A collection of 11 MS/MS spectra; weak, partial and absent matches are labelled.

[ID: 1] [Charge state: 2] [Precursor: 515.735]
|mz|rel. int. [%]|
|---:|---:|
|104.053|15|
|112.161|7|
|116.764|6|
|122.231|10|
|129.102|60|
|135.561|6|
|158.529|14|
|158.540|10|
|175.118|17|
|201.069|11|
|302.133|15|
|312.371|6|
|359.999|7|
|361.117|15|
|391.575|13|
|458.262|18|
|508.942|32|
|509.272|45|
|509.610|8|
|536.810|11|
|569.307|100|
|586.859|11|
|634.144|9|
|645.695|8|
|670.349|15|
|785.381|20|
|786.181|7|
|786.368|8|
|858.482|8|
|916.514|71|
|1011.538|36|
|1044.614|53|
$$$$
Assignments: y5 569.307, y7 785.381, y1 175.118, b3 361.117, y6 670.349, immonium M 104.053
Candidate sequences:
- MNDTPPAER (99%)

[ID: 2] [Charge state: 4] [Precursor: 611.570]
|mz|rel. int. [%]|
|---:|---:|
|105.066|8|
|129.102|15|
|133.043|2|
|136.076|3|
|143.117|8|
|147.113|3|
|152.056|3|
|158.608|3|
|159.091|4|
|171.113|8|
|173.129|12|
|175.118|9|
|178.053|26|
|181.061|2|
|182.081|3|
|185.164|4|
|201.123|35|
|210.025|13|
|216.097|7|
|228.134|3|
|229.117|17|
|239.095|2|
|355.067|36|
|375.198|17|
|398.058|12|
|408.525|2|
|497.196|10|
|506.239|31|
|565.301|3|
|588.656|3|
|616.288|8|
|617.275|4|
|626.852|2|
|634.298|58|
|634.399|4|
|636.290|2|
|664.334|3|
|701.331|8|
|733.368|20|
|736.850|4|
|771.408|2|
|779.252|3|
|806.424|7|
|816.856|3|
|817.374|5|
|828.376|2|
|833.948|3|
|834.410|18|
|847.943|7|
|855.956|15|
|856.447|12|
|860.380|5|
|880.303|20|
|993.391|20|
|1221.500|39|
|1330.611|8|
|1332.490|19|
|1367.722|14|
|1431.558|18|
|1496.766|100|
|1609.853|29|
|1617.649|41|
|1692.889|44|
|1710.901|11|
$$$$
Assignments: b14 1496.766, y5 634.298, b16-H2O 1692.889, internal TV 201.123, y4 506.239, b15 1609.853, y6 733.368, y7 834.410, y3 375.198, b16²⁺ 855.956, b13 1367.722, internal TV-CO 173.129, b16 1710.901, y1 175.118, y5-H2O 616.288, b2 171.113, a2 143.117, y5-NH3 617.275, internal VQ 228.134, b12²⁺ 626.852
Candidate sequences:
- AVIKGETATRPQDEITVQMAER (90%)

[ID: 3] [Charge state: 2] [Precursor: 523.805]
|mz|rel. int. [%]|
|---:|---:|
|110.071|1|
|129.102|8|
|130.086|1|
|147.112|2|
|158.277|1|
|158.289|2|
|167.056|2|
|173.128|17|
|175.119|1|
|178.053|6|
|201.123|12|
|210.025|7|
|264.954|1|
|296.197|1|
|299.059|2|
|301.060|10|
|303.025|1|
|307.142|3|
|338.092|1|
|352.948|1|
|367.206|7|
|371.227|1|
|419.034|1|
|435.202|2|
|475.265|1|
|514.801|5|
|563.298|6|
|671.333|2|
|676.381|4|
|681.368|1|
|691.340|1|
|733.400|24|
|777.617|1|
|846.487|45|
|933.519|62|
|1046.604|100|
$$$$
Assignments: parent 1046.604, y8 933.519, y7 846.487, y6 733.400, a2 173.128, b2 201.123, y1-H2O 129.102, y6²⁺ 367.206, y4 563.298, parent-H2O²⁺ 514.801, y5 676.381, y2 307.142, y1 147.112, y3 435.202, b3-H2O 296.197, y1-NH3 130.086, b4 371.227
Candidate sequences:
- ISLGLKQC[+57.0215]K (99%)

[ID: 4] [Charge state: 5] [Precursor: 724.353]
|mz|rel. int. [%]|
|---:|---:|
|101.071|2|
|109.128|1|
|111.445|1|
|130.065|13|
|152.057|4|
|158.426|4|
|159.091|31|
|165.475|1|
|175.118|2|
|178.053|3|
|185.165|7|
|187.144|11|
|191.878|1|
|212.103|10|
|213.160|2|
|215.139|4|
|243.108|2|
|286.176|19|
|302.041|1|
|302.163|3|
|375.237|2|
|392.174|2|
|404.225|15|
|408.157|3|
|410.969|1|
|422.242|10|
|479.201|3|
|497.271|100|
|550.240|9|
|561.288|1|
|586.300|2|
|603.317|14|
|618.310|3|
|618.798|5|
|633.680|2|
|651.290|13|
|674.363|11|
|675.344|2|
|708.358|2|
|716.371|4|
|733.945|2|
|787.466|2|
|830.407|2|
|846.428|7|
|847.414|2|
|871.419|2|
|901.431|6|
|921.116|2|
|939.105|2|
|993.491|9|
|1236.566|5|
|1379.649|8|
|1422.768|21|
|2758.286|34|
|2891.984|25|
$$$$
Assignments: b26 2758.286, immonium W 159.091, y4 404.225, y6 603.317, y7 674.363, a2 187.144, b26²⁺ 1379.649, b2 215.139, y6²⁺ 302.163, immonium Q 101.071, b19³⁺ 675.344, y1 175.118, y6-NH3 586.300
Candidate sequences:
- TLNDAVEVKHADNTLTFGPRDGYADGWAQAGTAR (60%)

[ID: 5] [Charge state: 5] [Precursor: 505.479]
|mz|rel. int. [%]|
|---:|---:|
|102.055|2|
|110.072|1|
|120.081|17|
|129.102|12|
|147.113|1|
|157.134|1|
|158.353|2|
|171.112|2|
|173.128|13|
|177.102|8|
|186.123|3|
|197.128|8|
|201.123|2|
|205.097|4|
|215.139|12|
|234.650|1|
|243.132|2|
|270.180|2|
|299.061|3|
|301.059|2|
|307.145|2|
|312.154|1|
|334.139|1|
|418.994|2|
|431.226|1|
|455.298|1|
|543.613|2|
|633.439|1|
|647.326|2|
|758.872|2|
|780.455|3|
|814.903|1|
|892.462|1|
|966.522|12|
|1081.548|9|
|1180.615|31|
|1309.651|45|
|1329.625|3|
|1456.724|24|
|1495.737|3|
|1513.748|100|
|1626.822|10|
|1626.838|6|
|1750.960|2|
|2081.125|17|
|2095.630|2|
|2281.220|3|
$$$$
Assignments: y13 1513.748, y11 1309.651, y10 1180.615, y12 1456.724, immonium F 120.081, y19 2081.125, internal LS-CO 173.128, y8 966.522, a2 215.139, y9 1081.548, internal GF-CO 177.102, y14 1626.838, internal GF 205.097, y13-H2O 1495.737, y21 2281.220, internal GK 186.123, b8-H2O 780.455, internal LS 201.123, internal LGV 270.180, internal LG 171.112, a1 102.055, b2 243.132, internal GFE 334.139, immonium H 110.072, b3-H2O 312.154
Candidate sequences:
- ELSLGKLGVLGFEVDHERNLAAR (90%)

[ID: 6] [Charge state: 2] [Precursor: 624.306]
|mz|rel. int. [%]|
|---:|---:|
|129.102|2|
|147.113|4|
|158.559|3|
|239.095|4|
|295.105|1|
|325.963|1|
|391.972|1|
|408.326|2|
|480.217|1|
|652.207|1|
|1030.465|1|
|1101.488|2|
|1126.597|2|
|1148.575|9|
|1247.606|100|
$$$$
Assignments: parent 1247.606, y1 147.113, y1-H2O 129.102, b11 1101.488, b9²⁺ 480.217, b10 1030.465
Candidate sequences:
- IMRGEGDAEAAK (90%)

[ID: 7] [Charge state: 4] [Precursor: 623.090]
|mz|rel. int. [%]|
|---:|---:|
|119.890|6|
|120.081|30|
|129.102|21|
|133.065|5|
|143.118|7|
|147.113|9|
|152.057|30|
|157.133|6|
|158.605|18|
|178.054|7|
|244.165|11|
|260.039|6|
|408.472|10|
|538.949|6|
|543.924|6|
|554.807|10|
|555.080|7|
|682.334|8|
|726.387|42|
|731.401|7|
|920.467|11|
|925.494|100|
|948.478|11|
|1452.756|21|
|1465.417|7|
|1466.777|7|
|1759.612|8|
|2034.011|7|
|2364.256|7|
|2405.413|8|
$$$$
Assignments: y8 925.494, b16²⁺ 726.387, y1-H2O 129.102, y15 1452.756, y2 244.165, b11²⁺ 554.807, y1 147.113, internal PGMLPW 682.334
Candidate sequences:
- EAIKRAEAAPAATGGGIPGMLPWPK (90%)

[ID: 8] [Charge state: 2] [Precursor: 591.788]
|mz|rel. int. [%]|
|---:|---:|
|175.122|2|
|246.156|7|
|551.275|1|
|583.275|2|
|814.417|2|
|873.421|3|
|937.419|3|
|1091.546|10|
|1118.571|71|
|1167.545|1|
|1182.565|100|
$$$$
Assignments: parent 1182.565, y2 246.156, b9 937.419, b9-CH4SO 873.421, y1 175.122, y8-NH3 814.417, parent-NH3²⁺ 583.275
Candidate sequences:
- M[+15.9949]GFGATRAEAR (60%)

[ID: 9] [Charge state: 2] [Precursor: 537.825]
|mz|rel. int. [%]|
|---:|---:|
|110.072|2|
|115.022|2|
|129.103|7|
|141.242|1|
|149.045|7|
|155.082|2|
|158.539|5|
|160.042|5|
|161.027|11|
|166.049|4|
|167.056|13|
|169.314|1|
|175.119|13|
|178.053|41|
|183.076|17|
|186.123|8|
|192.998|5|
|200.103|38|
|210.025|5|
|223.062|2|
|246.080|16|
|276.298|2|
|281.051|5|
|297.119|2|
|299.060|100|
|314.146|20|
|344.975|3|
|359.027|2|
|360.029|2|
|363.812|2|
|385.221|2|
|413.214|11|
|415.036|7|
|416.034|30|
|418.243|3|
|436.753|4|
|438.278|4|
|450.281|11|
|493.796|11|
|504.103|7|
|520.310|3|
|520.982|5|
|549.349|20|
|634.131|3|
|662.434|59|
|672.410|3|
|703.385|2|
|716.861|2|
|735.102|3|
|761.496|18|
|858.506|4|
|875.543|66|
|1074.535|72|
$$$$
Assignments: y7 875.543, y5 662.434, b2 200.103, b3 314.146, y4 549.349, y6 761.496, b2-NH3 183.076, y1 175.119, y8-NH3²⁺ 493.796, b4 413.214, y3 450.281, y7²⁺ 438.278, a4 385.221, b3-NH3 297.119
Candidate sequences:
- AQNVIVFKR (99%)

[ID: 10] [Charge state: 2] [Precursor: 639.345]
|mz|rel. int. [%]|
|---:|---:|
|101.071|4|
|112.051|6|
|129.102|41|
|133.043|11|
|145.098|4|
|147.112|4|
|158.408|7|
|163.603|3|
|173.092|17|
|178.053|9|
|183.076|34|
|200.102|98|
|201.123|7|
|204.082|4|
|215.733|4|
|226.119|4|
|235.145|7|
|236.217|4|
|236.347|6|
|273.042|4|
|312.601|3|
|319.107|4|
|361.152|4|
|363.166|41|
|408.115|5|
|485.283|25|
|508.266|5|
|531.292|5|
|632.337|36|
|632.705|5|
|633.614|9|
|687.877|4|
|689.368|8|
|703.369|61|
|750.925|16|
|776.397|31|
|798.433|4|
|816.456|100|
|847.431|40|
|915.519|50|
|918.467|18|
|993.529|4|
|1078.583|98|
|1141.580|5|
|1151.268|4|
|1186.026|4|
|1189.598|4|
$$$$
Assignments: y7 816.456, b2 200.102, y9 1078.583, y6 703.369, y8 915.519, b3 363.166, y5 632.337, b2-NH3 183.076, y4-H2O 485.283, internal VT 201.123, y9-NH3²⁺ 531.292, y7-H2O 798.433, y10-NH3 1189.598, immonium Q 101.071
Candidate sequences:
- AQYVLAEQVTR (99%)

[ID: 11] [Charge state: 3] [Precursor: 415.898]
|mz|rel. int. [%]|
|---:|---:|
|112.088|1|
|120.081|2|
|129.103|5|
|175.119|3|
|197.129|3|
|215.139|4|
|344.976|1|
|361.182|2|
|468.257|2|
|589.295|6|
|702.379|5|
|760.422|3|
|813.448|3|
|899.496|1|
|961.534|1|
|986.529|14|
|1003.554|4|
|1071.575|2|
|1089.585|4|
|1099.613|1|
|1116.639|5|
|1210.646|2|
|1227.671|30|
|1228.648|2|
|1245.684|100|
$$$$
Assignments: parent 1245.684, y8-NH3 986.529, y9 1116.639, a2 215.139, y8 1003.554, y1 175.119, y6 760.422, immonium F 120.081, b9 1071.575, b4-H2O 468.257, y7-NH3 899.496, y9-NH3 1099.613, immonium R-NH3 112.088
Candidate sequences:
- EISRFPANRR (90%)

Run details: Material from Escherichia coli was analysed. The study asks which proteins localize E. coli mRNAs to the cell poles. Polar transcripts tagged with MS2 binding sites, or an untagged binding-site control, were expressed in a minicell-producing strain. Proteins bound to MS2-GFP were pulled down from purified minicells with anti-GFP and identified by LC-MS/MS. Minicells purified and lysed; anti-GFP pull-down of MS2-GFP-bound mRNA-protein complexes; on-bead trypsin digestion, C18 stage tips; nano-UPLC (Easy-nLC1000) 240-min gradient on Q Exactive Plus, HCD; MaxQuant/Perseus analysis. Digested with trypsin. The instrument in this experiment was Q Exactive Plus. Peaks come from MaxQuant's processed lists, in which most multiply charged fragments are given as 1+.